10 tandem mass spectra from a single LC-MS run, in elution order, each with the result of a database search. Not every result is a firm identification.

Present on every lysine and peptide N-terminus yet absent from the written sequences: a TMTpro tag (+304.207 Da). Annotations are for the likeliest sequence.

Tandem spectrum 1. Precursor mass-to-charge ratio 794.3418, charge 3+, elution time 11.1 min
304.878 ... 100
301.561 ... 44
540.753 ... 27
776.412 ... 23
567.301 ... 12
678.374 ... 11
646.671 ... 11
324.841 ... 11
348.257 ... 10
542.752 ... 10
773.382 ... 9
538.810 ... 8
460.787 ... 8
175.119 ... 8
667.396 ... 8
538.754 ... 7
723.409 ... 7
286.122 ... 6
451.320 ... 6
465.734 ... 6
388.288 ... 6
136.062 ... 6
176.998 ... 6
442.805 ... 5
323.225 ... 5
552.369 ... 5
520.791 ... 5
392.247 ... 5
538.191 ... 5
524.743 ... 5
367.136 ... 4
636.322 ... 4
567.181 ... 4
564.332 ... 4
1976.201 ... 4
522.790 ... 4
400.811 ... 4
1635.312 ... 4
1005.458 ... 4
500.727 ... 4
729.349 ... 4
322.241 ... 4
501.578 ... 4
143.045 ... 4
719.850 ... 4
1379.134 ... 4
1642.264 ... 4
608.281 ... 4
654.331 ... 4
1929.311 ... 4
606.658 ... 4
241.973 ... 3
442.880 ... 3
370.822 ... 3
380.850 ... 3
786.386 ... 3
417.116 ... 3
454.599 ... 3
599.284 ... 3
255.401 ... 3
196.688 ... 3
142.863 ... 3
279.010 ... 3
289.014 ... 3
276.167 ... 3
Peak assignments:
175.12,y1 +R
567.30,y5
392.25,b1 +S
564.33,b3 +TA
678.37,b4 +N
465.73,b6++ +HD
636.32,y6-H3PO4
773.38,y7-H3PO4
608.28,b9-H3PO4++
Possible identities:
1. STANHDSES[Phospho]PVHS[Phospho]PSAHR picked at isotope +1 (confidence 55%)
2. STANHDS[Phospho]ESPVHS[Phospho]PSAHR picked at isotope +1 (confidence 30%)
The peaks do not settle the modification site.

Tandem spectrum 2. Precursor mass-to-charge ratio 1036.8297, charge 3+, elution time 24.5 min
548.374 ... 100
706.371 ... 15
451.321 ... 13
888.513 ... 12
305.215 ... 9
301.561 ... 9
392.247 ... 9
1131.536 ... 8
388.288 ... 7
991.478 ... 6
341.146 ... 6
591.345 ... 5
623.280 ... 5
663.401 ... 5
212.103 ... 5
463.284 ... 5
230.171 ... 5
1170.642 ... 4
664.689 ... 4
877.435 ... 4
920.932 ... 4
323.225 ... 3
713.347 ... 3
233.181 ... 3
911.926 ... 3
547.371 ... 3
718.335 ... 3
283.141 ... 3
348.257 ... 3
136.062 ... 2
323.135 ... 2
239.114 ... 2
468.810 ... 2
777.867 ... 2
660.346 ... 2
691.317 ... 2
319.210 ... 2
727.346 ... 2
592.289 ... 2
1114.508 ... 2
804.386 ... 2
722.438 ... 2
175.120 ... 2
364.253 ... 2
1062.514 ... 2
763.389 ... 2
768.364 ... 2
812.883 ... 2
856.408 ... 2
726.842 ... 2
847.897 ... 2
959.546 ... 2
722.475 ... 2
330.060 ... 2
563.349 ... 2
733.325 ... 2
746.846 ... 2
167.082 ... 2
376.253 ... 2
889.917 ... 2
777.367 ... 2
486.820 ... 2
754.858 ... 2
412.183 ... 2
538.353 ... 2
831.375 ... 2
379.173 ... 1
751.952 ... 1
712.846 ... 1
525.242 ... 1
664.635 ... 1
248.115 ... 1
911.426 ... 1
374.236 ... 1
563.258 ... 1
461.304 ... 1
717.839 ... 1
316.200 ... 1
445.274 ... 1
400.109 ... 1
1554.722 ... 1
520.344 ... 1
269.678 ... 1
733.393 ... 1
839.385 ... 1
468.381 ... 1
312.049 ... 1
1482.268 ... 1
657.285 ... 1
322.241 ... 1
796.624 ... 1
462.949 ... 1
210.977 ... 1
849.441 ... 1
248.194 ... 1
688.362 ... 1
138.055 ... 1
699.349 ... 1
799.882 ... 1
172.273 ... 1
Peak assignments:
451.32,y1 +K
548.37,y2 +P
663.40,y3 +D
888.51,y5 +PQ
959.55,y6 +A
1170.64,y8 +PN
392.25,b1 +S
463.28,b2 +A
591.35,b3 +Q
706.37,b4 +D
763.39,b5 +G
877.44,b6 +N
991.48,b7 +N
1062.51,b8 +A
445.27,b2-H2O
688.36,b4-H2O
1131.54,b9-H3PO4
726.84,b12-H3PO4++
777.37,b13-H3PO4++
812.88,b14-H3PO4++
856.41,b15-H3PO4++
364.25,a1
563.35,a3
849.44,a6
212.10,int PN
239.11,int HT
283.14,int PNA
341.15,int PQD
412.18,int APQD
623.28,int PNAPQD
305.22,tag ion
727.35,b12-H3PO4++ isotope
777.87,b13-H3PO4++ isotope
Possible identities:
1. SAQDGNNAS[Phospho]PSHTASQPNAPQDPK picked at isotope +1 (confidence 85%)
2. SAQDGNNASPS[Phospho]HTASQPNAPQDPK picked at isotope +1 (confidence 10%)
The peaks do not settle the modification site.

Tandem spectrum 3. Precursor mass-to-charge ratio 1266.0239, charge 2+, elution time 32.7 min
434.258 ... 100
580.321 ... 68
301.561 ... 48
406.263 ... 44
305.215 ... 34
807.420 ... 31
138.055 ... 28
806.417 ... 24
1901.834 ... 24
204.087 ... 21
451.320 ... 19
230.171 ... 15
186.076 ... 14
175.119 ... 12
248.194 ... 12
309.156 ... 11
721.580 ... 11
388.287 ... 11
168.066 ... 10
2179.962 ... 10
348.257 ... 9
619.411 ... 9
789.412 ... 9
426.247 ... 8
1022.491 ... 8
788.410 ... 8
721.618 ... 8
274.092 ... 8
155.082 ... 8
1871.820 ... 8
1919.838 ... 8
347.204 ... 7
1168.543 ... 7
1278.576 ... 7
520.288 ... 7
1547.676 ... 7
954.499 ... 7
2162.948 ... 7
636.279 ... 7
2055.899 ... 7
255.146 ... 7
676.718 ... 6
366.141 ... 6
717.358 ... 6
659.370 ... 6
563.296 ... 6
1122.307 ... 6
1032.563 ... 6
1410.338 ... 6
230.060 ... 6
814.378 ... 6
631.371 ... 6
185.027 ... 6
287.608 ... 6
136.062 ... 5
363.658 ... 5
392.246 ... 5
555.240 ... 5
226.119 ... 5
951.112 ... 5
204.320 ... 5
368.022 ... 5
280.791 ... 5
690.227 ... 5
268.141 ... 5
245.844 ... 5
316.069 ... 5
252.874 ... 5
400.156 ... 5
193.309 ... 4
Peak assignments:
175.12,y1 +R
426.25,y4 +PGP
580.32,y6 +PG
806.42,y8 +PE
1022.49,y10 +SE
434.26,b1 +E
659.37,b4 +PGA
788.41,b5 +E
255.15,y2-NH3
563.30,y6-NH3
406.26,a1
631.37,a4
226.12,int PGA
309.16,int PGPG
555.24,int PGAEAE
305.22,tag ion
789.41,b5 isotope
807.42,y8 isotope
Possible identities:
1. EPGAEAES[Phospho]GS[Phospho]ESEPEPGPGPR picked at isotope +1 (confidence 80%)

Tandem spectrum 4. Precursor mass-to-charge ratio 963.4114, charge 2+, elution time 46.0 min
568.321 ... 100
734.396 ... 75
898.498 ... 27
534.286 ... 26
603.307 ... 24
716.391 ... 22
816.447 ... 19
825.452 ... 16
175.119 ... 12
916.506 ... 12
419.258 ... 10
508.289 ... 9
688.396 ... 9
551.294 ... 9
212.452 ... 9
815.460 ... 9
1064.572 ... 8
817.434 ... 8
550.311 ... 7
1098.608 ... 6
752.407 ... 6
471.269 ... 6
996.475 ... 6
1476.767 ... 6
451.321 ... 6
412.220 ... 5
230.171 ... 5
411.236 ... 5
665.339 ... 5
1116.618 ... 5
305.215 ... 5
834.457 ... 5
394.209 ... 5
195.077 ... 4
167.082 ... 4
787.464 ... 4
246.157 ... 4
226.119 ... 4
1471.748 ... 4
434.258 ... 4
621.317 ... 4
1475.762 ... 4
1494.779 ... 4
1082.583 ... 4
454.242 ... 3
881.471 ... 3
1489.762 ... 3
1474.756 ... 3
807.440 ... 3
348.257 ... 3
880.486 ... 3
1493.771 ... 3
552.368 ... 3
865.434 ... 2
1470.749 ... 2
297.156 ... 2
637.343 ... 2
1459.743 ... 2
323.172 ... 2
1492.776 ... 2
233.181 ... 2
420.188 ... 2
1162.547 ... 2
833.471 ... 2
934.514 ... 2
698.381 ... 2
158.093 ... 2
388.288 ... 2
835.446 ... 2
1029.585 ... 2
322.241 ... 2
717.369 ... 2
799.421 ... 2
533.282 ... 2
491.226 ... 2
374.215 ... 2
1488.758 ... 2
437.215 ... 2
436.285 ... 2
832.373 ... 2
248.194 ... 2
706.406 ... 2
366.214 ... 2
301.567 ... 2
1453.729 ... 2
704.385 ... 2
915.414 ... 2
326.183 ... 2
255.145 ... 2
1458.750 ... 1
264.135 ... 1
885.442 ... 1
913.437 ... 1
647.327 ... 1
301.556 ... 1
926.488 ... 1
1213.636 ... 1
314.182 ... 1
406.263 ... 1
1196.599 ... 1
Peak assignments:
175.12,y1 +R
246.16,y2 +A
374.22,y3 +Q
471.27,y4 +P
568.32,y5 +P
832.37,y7 +PS[Phospho]
419.26,b1 +N
534.29,b2 +D
913.44,b5 +S[Phospho]IV
158.09,y1-NH3
454.24,y4-NH3
551.29,y5-NH3
637.34,y6-H3PO4
734.40,y7-H3PO4
915.41,y8-H3PO4
603.31,b3-H3PO4
716.39,b4-H3PO4
815.46,b5-H3PO4
996.48,b6-H3PO4
885.44,a5
226.12,int PQ
297.16,int PQA
323.17,int PPQ
394.21,int PPQA
491.23,int IVT[Phospho]P
305.22,tag ion
Possible identities:
1. NDS[Phospho]IVT[Phospho]PS[Phospho]PPQAR (confidence 95%)

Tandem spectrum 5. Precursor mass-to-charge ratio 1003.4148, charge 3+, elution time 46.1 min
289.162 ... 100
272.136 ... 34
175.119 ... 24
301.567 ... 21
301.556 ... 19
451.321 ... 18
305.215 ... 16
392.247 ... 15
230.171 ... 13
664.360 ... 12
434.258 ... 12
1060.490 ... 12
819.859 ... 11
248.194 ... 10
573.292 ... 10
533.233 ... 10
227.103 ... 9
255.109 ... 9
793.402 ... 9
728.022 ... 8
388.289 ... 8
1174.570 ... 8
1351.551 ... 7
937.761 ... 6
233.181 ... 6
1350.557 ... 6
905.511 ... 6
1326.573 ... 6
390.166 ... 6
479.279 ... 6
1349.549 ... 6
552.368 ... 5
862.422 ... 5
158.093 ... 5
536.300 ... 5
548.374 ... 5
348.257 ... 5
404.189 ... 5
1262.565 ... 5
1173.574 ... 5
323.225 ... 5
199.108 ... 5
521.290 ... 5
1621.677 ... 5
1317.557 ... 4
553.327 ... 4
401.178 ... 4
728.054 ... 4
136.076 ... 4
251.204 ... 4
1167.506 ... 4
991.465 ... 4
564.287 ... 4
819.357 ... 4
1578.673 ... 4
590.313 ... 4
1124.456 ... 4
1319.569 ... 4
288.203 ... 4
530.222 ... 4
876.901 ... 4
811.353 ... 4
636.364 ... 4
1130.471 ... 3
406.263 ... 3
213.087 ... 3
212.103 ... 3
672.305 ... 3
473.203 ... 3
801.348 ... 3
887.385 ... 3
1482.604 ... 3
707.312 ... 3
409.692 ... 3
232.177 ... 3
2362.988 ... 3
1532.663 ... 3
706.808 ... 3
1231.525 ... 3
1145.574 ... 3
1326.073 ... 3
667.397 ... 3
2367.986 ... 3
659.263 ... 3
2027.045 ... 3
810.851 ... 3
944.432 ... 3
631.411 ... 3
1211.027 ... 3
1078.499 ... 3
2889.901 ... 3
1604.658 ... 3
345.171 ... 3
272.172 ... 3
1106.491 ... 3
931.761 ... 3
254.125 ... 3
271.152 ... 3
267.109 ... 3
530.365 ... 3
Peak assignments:
175.12,y1 +R
289.16,y2 +N
404.19,y3 +D
533.23,y4 +E
345.17,y5++ +R
409.69,y6++ +E
819.36,y13++
392.25,b1 +S
479.28,b2 +S
536.30,b3 +G
664.36,b4 +Q
793.40,b5 +E
158.09,y1-NH3
271.15,y2-H2O
272.14,y2-NH3
672.31,y5-NH3
801.35,y6-NH3
401.18,y6-NH3++
530.22,y8-NH3++
1130.47,y9-NH3
1231.53,y10-NH3
810.85,y13-NH3++
862.42,b6-H3PO4
991.47,b7-H3PO4
636.36,a4
199.11,int PE-CO
227.10,int PE
390.17,int PEY
136.08,immonium Y
305.22,tag ion
811.35,y13-NH3++ isotope
819.86,y13++ isotope
Possible identities:
1. SSGQES[Phospho]ES[Phospho]IPEYTAEEEREDNR picked at isotope +2 (confidence 55%)
2. SSGQES[Phospho]ESIPEY[Phospho]TAEEEREDNR picked at isotope +2 (confidence 20%)
3. SSGQESES[Phospho]IPEY[Phospho]TAEEEREDNR picked at isotope +2 (confidence 10%)
4. SSGQES[Phospho]ESIPEYT[Phospho]AEEEREDNR picked at isotope +2 (confidence 5%)
The peaks do not settle the modification site.

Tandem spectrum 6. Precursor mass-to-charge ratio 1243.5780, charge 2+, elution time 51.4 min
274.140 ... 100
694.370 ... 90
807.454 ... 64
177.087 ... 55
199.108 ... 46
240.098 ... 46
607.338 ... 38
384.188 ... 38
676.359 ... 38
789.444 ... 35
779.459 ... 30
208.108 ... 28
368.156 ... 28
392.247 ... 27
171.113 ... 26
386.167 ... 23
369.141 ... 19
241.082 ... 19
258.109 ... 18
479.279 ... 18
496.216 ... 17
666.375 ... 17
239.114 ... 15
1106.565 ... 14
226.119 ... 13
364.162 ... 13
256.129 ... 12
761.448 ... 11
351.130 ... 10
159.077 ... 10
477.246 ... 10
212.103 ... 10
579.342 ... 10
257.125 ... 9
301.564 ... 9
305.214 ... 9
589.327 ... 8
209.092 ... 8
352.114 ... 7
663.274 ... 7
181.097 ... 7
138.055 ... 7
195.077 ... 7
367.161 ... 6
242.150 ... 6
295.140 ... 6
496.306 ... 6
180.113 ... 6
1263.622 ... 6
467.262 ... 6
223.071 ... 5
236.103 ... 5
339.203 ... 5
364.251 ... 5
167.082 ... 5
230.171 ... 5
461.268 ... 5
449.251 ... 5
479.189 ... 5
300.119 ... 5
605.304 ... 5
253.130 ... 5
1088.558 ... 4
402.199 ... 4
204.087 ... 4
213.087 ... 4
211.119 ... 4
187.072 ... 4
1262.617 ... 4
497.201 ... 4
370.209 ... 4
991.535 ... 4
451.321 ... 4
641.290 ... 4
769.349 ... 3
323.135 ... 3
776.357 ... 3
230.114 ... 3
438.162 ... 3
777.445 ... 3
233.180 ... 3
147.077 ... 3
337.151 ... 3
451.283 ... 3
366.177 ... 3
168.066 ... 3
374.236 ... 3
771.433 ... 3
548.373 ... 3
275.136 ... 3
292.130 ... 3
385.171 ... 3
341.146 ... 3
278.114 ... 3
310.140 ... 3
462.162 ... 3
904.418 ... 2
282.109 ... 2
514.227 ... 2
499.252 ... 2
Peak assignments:
177.09,y2 +TG
274.14,y3 +P
402.20,y4 +Q
392.25,b1 +S
479.28,b2 +S
607.34,b3 +Q
694.37,b4 +S
807.45,b5 +L
991.54,b7 +PS
1106.57,b8 +D
159.08,y2-H2O
256.13,y3-H2O
384.19,y4-H2O
385.17,y4-NH3
641.29,y6-H2O
769.35,y7-H2O
461.27,b2-H2O
589.33,b3-H2O
676.36,b4-H2O
789.44,b5-H2O
1088.56,b8-H2O
1262.62,b10-H3PO4
364.25,a1
451.28,a2
579.34,a3
666.38,a4
779.46,a5
171.11,int PT-CO
181.10,int PT-H2O
199.11,int PT
226.12,int PQ
230.11,int QE-CO
240.10,int QE-H2O
242.15,int QL
257.13,int QQ
258.11,int QE
282.11,int PSD-H2O
300.12,int PSD
339.20,int PQL
368.16,int QQE-H2O
370.21,int QLQ
386.17,int QQE
467.26,int PQLQ
499.25,int LQQE
514.23,int QQEQ
305.21,tag ion
1263.62,b10-H3PO4 isotope
Possible identities:
1. SSQSLPSDSS[Phospho]PQLQQEQPTG picked at isotope +1 (confidence 90%)
2. SSQSLPSDS[Phospho]SPQLQQEQPTG picked at isotope +1 (confidence 5%)
The peaks do not settle the modification site.

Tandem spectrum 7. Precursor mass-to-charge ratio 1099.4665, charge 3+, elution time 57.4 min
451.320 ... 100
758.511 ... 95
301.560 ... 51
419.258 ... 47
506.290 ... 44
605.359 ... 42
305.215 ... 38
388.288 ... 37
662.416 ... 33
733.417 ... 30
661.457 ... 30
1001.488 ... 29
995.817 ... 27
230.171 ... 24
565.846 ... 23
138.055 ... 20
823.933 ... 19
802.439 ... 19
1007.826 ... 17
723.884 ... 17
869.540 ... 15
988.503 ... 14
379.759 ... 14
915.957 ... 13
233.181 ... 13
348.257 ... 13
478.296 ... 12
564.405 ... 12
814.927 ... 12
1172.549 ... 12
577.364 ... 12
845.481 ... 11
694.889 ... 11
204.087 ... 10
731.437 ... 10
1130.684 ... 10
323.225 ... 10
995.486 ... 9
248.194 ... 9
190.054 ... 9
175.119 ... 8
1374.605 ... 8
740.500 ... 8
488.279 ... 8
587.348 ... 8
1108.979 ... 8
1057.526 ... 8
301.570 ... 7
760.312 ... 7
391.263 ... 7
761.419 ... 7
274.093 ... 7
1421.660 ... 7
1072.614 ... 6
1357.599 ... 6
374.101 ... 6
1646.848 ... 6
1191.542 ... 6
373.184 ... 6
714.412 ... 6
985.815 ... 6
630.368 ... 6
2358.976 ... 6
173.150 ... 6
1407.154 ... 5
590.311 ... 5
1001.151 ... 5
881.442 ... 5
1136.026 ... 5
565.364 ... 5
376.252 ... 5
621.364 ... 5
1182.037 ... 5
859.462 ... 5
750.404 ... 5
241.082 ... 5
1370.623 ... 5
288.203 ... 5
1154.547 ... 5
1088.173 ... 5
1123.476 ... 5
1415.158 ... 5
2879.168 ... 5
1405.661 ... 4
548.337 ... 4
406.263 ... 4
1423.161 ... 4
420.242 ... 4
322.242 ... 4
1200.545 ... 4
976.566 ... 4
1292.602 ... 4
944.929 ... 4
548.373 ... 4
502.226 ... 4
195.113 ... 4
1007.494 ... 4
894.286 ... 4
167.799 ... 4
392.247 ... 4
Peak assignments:
451.32,y1 +K
564.41,y2 +I
661.46,y3 +P
758.51,y4 +P
379.76,y4++
1130.68,y7 +SRE
565.85,y7++
630.37,y8++ +E
694.89,y9++ +E
1646.85,y11 +EE
823.93,y11++
881.44,y12++ +D
419.26,b1 +N
506.29,b2 +S
605.36,b3 +V
733.42,b4 +Q
740.50,y4-H2O
869.54,y5-H2O
621.36,y8-H2O++
750.40,y10-H2O++
814.93,y11-H2O++
915.96,y13-H3PO4++
488.28,b2-H2O
587.35,b3-H2O
802.44,b5-H3PO4
859.46,b6-H3PO4
988.50,b7-H3PO4
391.26,a1
478.30,a2
577.36,a3
195.11,int PP
373.18,int ESR
502.23,int EESR
305.22,tag ion
Possible identities:
1. NSVQS[Phospho]GES[Phospho]DS[Phospho]DEEEESREPPIK (confidence 98%)

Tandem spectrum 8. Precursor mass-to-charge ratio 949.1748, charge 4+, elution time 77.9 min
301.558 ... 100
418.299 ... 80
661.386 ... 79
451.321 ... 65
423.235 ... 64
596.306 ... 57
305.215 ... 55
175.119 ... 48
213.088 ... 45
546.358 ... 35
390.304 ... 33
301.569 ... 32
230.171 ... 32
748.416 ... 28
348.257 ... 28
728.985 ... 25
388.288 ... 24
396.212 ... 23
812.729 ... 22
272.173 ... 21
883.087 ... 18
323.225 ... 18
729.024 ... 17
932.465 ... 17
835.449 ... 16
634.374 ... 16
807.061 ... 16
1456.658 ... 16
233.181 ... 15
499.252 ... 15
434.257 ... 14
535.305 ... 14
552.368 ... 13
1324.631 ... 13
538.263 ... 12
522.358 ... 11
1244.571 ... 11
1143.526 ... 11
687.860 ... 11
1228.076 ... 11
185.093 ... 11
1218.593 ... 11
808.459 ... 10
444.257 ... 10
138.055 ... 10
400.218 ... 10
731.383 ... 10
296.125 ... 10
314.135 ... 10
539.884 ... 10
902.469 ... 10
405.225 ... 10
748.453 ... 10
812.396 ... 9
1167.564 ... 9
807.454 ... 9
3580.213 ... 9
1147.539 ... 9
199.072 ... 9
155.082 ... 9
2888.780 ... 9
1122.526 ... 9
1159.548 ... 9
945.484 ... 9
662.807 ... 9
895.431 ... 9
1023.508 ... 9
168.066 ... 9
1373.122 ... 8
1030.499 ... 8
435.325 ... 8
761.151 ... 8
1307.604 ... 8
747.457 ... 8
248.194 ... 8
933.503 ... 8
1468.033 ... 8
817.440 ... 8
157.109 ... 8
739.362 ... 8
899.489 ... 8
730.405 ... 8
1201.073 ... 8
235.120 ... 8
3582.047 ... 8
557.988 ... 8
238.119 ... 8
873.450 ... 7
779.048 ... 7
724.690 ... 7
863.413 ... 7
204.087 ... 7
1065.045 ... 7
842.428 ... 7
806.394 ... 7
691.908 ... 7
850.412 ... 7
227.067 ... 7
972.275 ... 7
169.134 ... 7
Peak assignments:
175.12,y1 +R
423.24,y3 +FT
538.26,y4 +D
396.21,y6++ +PR
418.30,b1 +L
546.36,b2 +Q
661.39,b3 +D
748.42,b4 +S
835.45,b5 +S
157.11,y1-H2O
405.23,y3-H2O
499.25,y8-H3PO4++
596.31,y10-H3PO4++
1373.12,y24-H3PO4++
730.41,b4-H2O
731.38,b4-NH3
817.44,b5-H2O
932.47,b6-H2O
1030.50,b7-NH3
390.30,a1
807.45,a5
296.13,int PDT-H2O
314.14,int PDT
444.26,int SSRL
305.22,tag ion
808.46,a5 isotope
Possible identities:
1. LQDSSDPDTGSEEEVSSRLS[Phospho]PPHS[Phospho]PRDFTR picked at isotope +1 (confidence 55%)
2. LQDSSDPDTGSEEEVS[Phospho]SRLSPPHS[Phospho]PRDFTR picked at isotope +1 (confidence 10%)
3. LQDSSDPDT[Phospho]GSEEEVSSRLSPPHS[Phospho]PRDFTR picked at isotope +1 (confidence 10%)
4. LQDSSDPDTGSEEEVSS[Phospho]RLSPPHS[Phospho]PRDFTR picked at isotope +1 (confidence 10%)
The peaks do not settle the modification site.

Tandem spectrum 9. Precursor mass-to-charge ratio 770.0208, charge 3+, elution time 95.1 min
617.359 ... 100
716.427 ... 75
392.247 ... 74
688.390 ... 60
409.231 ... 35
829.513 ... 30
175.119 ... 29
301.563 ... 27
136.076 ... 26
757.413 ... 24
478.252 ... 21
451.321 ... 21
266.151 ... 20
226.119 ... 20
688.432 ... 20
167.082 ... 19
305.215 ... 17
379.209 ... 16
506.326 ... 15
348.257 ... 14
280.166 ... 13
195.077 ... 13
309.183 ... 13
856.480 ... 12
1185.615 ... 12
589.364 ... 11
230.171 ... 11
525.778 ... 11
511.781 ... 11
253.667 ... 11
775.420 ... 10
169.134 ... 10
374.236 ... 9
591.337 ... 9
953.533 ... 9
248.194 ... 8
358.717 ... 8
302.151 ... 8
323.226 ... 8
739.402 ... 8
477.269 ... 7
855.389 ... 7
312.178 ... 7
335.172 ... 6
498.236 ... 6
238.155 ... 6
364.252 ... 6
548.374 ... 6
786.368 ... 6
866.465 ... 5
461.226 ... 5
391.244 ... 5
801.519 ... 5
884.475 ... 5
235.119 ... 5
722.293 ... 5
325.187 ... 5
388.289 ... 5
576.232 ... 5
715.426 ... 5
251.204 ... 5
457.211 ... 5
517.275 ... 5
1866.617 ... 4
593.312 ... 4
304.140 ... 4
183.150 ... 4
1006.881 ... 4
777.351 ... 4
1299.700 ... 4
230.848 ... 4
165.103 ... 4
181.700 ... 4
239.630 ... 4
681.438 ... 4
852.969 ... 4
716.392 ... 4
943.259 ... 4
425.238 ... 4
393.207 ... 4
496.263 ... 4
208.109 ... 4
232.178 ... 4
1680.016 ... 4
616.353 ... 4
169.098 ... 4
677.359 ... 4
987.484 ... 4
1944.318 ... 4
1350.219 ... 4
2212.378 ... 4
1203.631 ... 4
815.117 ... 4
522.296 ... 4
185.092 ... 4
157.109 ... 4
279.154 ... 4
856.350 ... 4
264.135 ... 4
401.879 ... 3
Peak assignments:
175.12,y1 +R
312.18,y2 +H
409.23,y3 +P
576.23,y4 +S[Phospho]
786.37,y6 +PL
392.25,b1 +S
617.36,b3 +PQ
716.43,b4 +V
829.51,b5 +L
157.11,y1-H2O
478.25,y4-H3PO4
239.63,y4-H3PO4++
591.34,y5-H3PO4
688.39,y6-H3PO4
775.42,y7-H3PO4
855.39,y7-H2O
364.25,a1
589.36,a3
688.43,a4
801.52,a5
167.08,int SP-H2O
185.09,int SP
226.12,int PQ
235.12,int PH
325.19,int PQV
136.08,immonium Y
305.22,tag ion
Possible identities:
1. SPQVLY[Phospho]S[Phospho]PVSPLS[Phospho]PHR (confidence 55%)
2. SPQVLYS[Phospho]PVS[Phospho]PLS[Phospho]PHR (confidence 25%)
3. SPQVLY[Phospho]SPVS[Phospho]PLS[Phospho]PHR (confidence 15%)
The peaks do not settle the modification site.

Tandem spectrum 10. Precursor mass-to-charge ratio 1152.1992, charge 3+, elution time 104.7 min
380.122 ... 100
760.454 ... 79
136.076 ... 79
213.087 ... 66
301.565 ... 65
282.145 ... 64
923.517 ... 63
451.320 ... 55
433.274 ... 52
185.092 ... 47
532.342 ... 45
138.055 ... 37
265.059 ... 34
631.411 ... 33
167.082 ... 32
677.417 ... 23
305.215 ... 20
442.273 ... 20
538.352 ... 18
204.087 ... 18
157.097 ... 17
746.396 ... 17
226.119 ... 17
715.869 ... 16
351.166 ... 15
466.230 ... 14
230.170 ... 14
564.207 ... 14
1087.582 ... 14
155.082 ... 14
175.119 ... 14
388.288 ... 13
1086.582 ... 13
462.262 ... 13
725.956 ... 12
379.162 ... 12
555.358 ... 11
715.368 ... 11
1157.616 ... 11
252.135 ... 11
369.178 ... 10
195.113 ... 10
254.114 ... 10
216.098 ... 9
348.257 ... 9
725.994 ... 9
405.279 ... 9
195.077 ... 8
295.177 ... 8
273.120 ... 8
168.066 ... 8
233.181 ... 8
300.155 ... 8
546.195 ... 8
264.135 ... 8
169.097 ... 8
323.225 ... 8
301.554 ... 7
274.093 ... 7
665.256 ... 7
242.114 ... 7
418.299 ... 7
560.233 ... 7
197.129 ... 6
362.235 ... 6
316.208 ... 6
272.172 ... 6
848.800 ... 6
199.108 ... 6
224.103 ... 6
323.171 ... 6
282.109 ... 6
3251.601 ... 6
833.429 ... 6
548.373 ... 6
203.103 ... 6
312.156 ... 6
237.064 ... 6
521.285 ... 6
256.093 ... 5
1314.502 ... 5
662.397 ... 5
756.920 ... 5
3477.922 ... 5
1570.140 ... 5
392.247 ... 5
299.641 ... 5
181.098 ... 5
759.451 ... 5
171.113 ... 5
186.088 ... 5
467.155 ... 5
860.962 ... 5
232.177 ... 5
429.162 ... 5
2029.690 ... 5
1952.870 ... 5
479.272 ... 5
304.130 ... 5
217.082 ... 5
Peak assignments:
380.12,y3 +PS[Phospho]P
467.16,y4 +S
564.21,y5 +P
665.26,y6 +T
433.27,b1 +Q
532.34,b2 +V
631.41,b3 +V
760.45,b4 +E
923.52,b5 +Y
1086.58,b6 +Y
1157.62,b7 +A
185.09,y2-H3PO4
265.06,y2-H2O
282.15,y3-H3PO4
369.18,y4-H3PO4
466.23,y5-H3PO4
546.20,y5-H2O
405.28,a1
155.08,int PG
169.10,int AP
171.11,int GI
181.10,int TP-H2O
186.09,int QG
199.11,int TP
216.10,int SQ
224.10,int SPG-H2O
226.12,int PGA
242.11,int SPG
273.12,int SQG
323.17,int PGAP
479.27,int PGAPR
136.08,immonium Y
305.22,tag ion
1087.58,b6 isotope
Possible identities:
1. QVVEYYASQGISPGAPRPST[Phospho]PAM[Oxidation]TPSPS[Phospho]P picked at isotope +2 (confidence 35%)
2. QVVEYYASQGIS[Phospho]PGAPRPSTPAM[Oxidation]TPSPS[Phospho]P picked at isotope +2 (confidence 25%)
3. QVVEYYASQGISPGAPRPSTPAM[Oxidation]T[Phospho]PSPS[Phospho]P picked at isotope +2 (confidence 15%)
4. QVVEYYASQGISPGAPRPS[Phospho]TPAM[Oxidation]TPSPS[Phospho]P picked at isotope +2 (confidence 10%)
The peaks do not settle the modification site.

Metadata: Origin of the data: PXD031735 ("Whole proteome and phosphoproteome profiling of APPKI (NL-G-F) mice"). The sample was prepared from Mus musculus. Brains lysed, digested, labeled with 16 TMT tags and pooled; basic pH RP fractionation, 95% phosphopeptide enrichment and 5% whole proteome; nano-LC 2.5 h (proteome) or 4 h (phospho) gradient on Q Exactive HF. Sample conditions: material: brain. Proteins were cut into peptides with trypsin. Data were collected with HCD fragmentation on Q Exactive HF.